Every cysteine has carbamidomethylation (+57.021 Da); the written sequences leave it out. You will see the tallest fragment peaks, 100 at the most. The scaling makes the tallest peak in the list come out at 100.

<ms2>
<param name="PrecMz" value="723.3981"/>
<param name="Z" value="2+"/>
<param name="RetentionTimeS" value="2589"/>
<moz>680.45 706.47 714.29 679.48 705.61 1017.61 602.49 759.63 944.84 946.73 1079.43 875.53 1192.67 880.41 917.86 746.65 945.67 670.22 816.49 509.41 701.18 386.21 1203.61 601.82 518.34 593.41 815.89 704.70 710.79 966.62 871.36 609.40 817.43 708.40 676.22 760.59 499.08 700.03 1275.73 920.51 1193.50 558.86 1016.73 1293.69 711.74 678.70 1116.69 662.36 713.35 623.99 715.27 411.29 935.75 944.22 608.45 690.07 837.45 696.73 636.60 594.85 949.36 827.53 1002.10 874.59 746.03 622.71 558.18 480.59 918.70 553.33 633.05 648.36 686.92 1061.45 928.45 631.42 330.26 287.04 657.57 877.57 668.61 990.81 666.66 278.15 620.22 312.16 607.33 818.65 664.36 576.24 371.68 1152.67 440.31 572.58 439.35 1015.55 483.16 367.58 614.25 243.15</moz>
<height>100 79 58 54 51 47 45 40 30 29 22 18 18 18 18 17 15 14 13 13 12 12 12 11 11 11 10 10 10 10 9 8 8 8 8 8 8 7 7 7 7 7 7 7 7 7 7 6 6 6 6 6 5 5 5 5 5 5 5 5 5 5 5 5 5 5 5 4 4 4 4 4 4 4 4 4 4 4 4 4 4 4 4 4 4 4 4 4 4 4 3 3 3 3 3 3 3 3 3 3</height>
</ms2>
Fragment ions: 609.40 y5 | 746.65 y6 +H | 875.53 y7 +E | 946.73 y8 +A | 1017.61 y9 +A | 509.41 y9^2 | 1116.69 y10 +V | 1203.61 y11 +S | 602.49 y11^2 | 243.15 b2 +LE | 330.26 b3 +S | 837.45 b8 | 966.62 b9 +E | 1079.43 b10 +I | 1192.67 b11 +L | 1293.69 b12 +T | 593.41 y11-H2O^2 | 312.16 b3-H2O | 411.29 b4-H2O | 553.33 b6-H2O | 1275.73 b12-H2O | 714.29 p-H2O^2 | 1193.50 b11 iso1
Best hit: LESVAAEHEILTK(+6.02)
Estimated probability: 0.99
Modified residues: a heavy SILAC label on K13
Calculated monoisotopic mass: 1444.7869 Da
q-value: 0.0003
Protein: Protein CIP2A (Cip2a, Q8BWY9)
Precursor neutral mass: 1444.782 Da
Order taken from the database: L1-E2

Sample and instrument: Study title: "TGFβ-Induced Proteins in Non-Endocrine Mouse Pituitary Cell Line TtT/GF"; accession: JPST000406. Source organism: Mus musculus. Conditions of this sample: strain: TtT/GF; material: cultured cells; silac mix: vehicle (light) and TGFβ (heavy); fraction: fraction 5. Proteins were proteolysed with trypsin. Spectrometer: LTQ Orbitrap. Low-resolution MS/MS; allow 0.5 m/z on fragment masses.